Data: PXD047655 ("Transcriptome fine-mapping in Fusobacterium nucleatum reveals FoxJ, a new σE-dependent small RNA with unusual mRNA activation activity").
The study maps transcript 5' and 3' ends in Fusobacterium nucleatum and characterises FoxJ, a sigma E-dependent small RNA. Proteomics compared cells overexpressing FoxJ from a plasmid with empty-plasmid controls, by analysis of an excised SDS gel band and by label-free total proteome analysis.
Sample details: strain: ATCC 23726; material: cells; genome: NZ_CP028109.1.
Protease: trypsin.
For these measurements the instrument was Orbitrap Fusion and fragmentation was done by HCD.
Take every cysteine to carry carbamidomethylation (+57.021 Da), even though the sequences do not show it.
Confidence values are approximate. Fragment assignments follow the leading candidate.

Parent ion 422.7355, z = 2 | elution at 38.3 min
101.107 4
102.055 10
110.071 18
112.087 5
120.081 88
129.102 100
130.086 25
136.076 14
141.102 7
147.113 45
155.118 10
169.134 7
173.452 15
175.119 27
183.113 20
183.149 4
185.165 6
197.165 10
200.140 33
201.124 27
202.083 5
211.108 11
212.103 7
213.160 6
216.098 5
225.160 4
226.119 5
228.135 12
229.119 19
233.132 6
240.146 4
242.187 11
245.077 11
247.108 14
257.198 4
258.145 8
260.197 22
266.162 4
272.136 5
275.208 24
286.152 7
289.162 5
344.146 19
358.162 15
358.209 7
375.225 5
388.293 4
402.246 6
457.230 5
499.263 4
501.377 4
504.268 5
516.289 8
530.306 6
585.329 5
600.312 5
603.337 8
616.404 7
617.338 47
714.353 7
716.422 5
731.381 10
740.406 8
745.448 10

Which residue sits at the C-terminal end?
R = arginine.

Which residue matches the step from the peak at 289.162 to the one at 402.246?
The gap equals 113.084 and corresponds to leucine or isoleucine (L/I), which has a residue mass of 113.084.

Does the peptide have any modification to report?
Negative.

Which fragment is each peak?
* 175.119 = y(1)
* 289.162 = y(2)
* 402.246 = y(3)
* 516.289 = y(4)
* 617.338 = y(5)
* 731.381 = y(6)
* 228.135 = b(2)
* 272.136 = y(2)-NH3
* 499.263 = y(4)-NH3
* 600.312 = y(5)-NH3
* 714.353 = y(6)-NH3
* 211.108 = b(2)-NH3
* 200.140 = a(2)
* 112.087 = imm R-NH3

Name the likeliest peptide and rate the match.
LNTNLNR 99%
Another precursor seems to contribute: KIVEDLK (2+), giving y(1) 147.113, b(2) 242.187, y(2) 260.197, y(3) 375.225, y(4) 504.268, b(5) 585.329, y(5) 603.337, y(6) 716.422